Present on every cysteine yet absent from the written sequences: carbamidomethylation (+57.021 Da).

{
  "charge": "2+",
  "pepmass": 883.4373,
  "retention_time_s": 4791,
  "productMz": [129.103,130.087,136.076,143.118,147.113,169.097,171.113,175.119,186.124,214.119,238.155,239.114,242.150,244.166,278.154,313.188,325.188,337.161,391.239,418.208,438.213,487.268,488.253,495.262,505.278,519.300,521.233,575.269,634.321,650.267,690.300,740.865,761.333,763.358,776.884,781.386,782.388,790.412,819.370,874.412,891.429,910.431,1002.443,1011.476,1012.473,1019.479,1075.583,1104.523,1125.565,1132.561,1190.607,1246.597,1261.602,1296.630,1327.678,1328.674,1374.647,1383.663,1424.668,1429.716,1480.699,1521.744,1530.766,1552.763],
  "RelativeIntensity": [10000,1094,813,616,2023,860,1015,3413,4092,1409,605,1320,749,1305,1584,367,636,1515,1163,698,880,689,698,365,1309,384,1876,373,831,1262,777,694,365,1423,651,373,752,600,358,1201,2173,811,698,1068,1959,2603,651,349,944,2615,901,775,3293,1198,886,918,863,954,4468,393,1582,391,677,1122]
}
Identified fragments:
m/z 175.119: y1
m/z 521.233: y5
m/z 763.358: y7
m/z 1019.479: y9
m/z 1132.561: y10
m/z 1261.602: y11
m/z 1424.668: y12
m/z 1552.763: y13
m/z 776.884: y13²⁺
m/z 214.119: b2
m/z 505.278: b4
m/z 634.321: b5
m/z 1002.443: y9-NH3
m/z 325.188: b3-NH3
m/z 487.268: b4-H2O
m/z 488.253: b4-NH3
m/z 186.124: a2
m/z 242.150: internal-LQ
m/z 136.076: immonium Y
Call: NVKYELQQLEGSSDR
ID confidence: 0.99
Formula: C74H120N22O28
Monoisotopic mass: 1764.8642 Da
Explained intensity: 40%
Bond coverage: 8 of 14
Protein: DNA repair protein RAD50 (RAD50, Q92878)

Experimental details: organism=Homo sapiens. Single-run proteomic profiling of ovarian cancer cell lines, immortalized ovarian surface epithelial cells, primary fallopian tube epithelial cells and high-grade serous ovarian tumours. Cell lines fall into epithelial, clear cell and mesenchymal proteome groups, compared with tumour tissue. Recorded for this sample: material: cell line; strain: OVCAR5. For digestion, trypsin was used. The experiment used HCD for fragmentation.